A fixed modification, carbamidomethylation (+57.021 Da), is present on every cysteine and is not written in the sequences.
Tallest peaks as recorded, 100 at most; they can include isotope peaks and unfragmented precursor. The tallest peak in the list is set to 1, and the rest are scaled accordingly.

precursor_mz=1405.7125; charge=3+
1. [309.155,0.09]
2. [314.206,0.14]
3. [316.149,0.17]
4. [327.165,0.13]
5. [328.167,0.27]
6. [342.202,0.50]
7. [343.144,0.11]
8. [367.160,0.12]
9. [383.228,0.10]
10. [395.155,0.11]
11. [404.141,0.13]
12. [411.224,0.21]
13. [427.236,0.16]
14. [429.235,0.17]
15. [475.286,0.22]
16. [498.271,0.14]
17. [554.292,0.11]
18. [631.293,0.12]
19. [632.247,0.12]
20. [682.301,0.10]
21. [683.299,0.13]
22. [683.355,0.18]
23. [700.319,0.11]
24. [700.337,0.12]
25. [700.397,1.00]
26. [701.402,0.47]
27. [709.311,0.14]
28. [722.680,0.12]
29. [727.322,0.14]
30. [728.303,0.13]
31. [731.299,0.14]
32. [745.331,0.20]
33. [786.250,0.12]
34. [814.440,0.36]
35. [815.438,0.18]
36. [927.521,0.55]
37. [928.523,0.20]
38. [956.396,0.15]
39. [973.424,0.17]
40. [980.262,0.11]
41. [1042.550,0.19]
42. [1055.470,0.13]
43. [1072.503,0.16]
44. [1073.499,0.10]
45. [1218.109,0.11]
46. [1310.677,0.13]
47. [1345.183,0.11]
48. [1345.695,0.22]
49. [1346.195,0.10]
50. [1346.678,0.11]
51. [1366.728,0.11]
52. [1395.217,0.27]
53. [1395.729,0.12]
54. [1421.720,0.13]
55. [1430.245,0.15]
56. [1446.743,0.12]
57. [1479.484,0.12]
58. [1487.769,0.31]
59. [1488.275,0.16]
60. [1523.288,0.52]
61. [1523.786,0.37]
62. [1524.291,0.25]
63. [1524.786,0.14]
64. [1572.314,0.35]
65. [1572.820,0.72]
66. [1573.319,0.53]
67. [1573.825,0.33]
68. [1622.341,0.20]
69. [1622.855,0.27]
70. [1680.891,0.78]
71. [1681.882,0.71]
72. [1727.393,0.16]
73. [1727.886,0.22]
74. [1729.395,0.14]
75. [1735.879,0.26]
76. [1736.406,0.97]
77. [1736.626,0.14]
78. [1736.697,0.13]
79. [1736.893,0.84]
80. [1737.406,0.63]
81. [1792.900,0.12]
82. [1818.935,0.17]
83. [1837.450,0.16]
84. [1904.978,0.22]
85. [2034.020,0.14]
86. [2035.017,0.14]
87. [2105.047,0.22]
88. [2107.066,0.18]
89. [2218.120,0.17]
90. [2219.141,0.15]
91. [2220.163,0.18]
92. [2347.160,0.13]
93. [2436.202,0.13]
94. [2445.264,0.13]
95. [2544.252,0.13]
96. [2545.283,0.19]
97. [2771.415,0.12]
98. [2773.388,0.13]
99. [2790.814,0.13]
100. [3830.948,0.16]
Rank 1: DLISDSNPMVVANAVAALSEIAESHPNSNLLDLNPQTINK
Probability correct: 90%
Modified residues: none; Monoisotopic mass: 4214.1165 Da; Matched intensity: 58%; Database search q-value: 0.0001; From protein: AP complex subunit beta (AP1B1, A0A671V489); Position in protein: 184-223; Taxon: Sparus aurata; Measured neutral mass: 4214.116 Da
Fragment matches:
- y6, 700.397
- y15, 1680.891
- y30(2+) isotope, 1572.820
- y15 isotope, 1681.882
- y8, 927.521
- y30(2+) 2nd isotope, 1573.319
- b3, 342.202
- y6 isotope, 701.402
- y7, 814.440
- y30(2+), 1572.314
- y30(2+) 3rd isotope, 1573.825
- internal PMV, 328.167
- y33(2+), 1735.879
- y19, 2105.047
- y25(2+) isotope, 1345.695
- y4, 475.286
- y17, 1904.978
- y33-NH3(2+) isotope, 1727.886
- b4-H2O, 411.224
- b7, 745.331
- y8 isotope, 928.523
- y9, 1042.550
- y20 2nd isotope, 2220.163
- y7 isotope, 815.438
- b4, 429.235
- b9, 973.424
- y20, 2218.120
- internal ISD, 316.149
- internal PMVV, 427.236
- y33-NH3(2+), 1727.393
- b10, 1072.503
- y20 isotope, 2219.141
- b9-NH3, 956.396
- y27(2+), 1430.245
- a3, 314.206
- b7-H2O, 727.322
- y18 isotope, 2035.017
- internal PMVVA, 498.271
- y18, 2034.020
- y21, 2347.160
- b10-NH3, 1055.470
- internal SDSN, 404.141
- b7-NH3, 728.303
- y27-NH3(2+), 1421.720
- internal PQT, 327.165
- y34(2+), 1792.900
- b6, 631.293
- y26-NH3, 2771.415
- y25(2+), 1345.183
- internal NPM, 343.144
- internal PQTIN, 554.292
- y25(2+) 2nd isotope, 1346.195
- b10 isotope, 1073.499
- internal PQT-H2O, 309.155

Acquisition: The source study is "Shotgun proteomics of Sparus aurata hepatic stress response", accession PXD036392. The origin of the sample is Sparus aurata. Sample conditions: material: liver; trial: net handling; time: 45 days. Digestion enzyme: trypsin. The instrument used was Q Exactive.